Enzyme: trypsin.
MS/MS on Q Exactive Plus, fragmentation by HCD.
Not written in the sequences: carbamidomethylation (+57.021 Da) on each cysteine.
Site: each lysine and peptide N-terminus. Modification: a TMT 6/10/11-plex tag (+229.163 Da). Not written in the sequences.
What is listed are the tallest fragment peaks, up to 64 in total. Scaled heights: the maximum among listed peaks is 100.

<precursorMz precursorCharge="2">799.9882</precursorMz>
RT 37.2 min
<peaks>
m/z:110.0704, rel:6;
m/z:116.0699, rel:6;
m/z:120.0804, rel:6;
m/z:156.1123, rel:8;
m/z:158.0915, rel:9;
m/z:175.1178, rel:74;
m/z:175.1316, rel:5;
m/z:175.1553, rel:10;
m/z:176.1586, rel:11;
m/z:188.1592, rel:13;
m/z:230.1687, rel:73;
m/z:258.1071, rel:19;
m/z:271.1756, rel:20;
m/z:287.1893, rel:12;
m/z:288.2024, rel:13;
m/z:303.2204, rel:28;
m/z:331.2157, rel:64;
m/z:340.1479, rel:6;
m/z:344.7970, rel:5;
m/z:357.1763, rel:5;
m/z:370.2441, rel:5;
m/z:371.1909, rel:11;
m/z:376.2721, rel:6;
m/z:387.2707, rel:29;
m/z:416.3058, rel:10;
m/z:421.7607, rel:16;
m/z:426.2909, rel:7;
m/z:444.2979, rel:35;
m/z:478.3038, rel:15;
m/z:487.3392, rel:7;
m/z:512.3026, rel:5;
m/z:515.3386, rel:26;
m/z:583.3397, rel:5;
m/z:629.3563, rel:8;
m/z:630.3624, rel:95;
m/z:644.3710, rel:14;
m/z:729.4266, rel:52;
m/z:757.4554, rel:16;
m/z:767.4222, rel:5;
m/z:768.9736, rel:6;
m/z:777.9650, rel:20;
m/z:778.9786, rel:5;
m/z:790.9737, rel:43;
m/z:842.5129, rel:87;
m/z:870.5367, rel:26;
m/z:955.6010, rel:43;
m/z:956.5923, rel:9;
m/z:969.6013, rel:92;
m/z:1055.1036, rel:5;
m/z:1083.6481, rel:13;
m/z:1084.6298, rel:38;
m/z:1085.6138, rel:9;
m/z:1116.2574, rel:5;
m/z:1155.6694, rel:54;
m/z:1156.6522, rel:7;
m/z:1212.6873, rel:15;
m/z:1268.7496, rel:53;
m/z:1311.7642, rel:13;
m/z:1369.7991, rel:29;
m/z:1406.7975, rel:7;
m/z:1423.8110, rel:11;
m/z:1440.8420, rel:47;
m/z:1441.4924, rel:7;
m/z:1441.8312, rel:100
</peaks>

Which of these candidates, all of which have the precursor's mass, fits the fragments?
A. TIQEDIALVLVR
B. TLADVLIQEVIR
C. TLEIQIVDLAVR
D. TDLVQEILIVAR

B fits best. Counting the matched b and y ions gives 7 for A, 20 for B, 5 for C and 3 for D.

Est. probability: 0.99
Peak assignments:
y1-17: 158.0915
y1: 175.1178
intact tag: 230.1687
internal QE: 258.1071
y2-17: 271.1756
y2: 288.2024
a1: 303.2204
b1: 331.2157
internal QEV: 357.1763
y3-17: 370.2441
internal IQE: 371.1909
y3: 387.2707
a2: 416.3058
b2-18: 426.2909
b2: 444.2979
a3: 487.3392
b3: 515.3386
b4: 630.3624
y5: 644.3710
b5: 729.4266
y6: 757.4554
precursor-18^2: 790.9737
b6: 842.5129
y7: 870.5367
b7: 955.6010
y8: 969.6013
b8: 1083.6481
y9: 1084.6298
y10: 1155.6694
b9: 1212.6873
y11: 1268.7496
b10: 1311.7642